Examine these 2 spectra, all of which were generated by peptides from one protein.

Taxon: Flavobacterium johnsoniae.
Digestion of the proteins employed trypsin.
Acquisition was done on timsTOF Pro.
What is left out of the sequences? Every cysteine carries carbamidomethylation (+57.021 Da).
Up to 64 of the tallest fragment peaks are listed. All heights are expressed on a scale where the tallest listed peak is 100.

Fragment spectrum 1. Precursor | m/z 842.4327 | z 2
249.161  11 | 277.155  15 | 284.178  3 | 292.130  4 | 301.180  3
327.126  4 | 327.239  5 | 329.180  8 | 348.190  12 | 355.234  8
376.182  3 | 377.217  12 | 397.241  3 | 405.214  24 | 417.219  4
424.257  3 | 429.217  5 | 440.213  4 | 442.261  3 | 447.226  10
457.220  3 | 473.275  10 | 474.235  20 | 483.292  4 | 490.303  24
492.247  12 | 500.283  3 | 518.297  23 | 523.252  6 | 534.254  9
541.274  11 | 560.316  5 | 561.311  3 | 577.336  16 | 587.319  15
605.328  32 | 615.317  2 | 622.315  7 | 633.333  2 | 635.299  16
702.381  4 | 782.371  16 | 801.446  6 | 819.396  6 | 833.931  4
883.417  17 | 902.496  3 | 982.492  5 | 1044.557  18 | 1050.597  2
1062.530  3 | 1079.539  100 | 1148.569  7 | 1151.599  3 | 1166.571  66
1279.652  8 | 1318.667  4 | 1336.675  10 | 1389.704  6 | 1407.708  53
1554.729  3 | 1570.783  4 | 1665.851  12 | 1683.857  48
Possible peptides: {"LYAGLSPVTFTSADNK": "99%"}
Assigned peaks: 1079.539 = y(10); 1166.571 = y(11); 1407.708 = y(14); 1683.857 = precursor; 605.328 = b(6); 405.214 = b(4); 490.303 = a(5); 518.297 = b(5); 883.417 = y(8); 635.299 = y(6); 782.371 = y(7); 577.336 = a(6); 587.319 = b(6)-H2O; 277.155 = b(2); 377.217 = a(4); 348.190 = b(3); 249.161 = a(2); 1336.675 = y(13); 447.226 = y(4); 534.254 = y(5); 1279.652 = y(12); 329.180 = AGLS internal; 1148.569 = y(11)-H2O; 1389.704 = y(14)-H2O; 801.446 = b(8); 982.492 = y(9); 1570.783 = y(15); 833.931 = precursor-NH3++; 292.130 = YAG internal; 702.381 = b(7); 1318.667 = y(13)-H2O; 376.182 = y(3); 902.496 = b(9); 500.283 = b(5)-H2O

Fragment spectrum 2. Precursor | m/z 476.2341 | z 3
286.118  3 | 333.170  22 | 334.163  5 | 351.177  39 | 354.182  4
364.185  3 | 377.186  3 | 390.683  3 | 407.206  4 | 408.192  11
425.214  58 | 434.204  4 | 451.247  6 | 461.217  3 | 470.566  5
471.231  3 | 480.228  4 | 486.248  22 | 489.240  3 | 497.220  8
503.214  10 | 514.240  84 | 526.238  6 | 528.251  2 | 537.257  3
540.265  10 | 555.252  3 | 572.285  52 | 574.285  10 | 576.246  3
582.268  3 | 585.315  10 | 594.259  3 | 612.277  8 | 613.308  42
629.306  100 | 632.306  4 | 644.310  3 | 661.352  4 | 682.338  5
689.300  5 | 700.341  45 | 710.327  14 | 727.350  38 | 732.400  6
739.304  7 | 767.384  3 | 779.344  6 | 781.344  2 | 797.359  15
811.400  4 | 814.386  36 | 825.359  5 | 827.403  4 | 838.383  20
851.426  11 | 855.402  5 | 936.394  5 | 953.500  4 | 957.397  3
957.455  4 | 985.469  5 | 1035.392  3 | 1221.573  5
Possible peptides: {"HNVYVNAGFYSR": "99%"}
Assigned peaks: 629.306 = y(5); 514.240 = b(4); 425.214 = y(3); 572.285 = y(4); 700.341 = y(6); 613.308 = b(5); 351.177 = b(3); 727.350 = b(6); 814.386 = y(7); 486.248 = a(4); 333.170 = b(3)-H2O; 838.383 = b(8)-NH3; 797.359 = y(7)-NH3; 710.327 = b(6)-NH3; 408.192 = y(3)-NH3; 585.315 = a(5); 497.220 = b(4)-NH3; 612.277 = y(5)-NH3; 855.402 = b(8); 682.338 = y(6)-H2O; 407.206 = y(3)-H2O; 364.185 = b(6)++; 555.252 = y(4)-NH3

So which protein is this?
TonB-dependent Receptor Plug Domain (SAMN05444388_10978, A0A1M5S0F2).

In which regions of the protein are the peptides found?
HNVYVNAGFYSR (644-655), LYAGLSPVTFTSADNK (828-843).

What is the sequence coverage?
Coverage = 28/942 residues = 3%.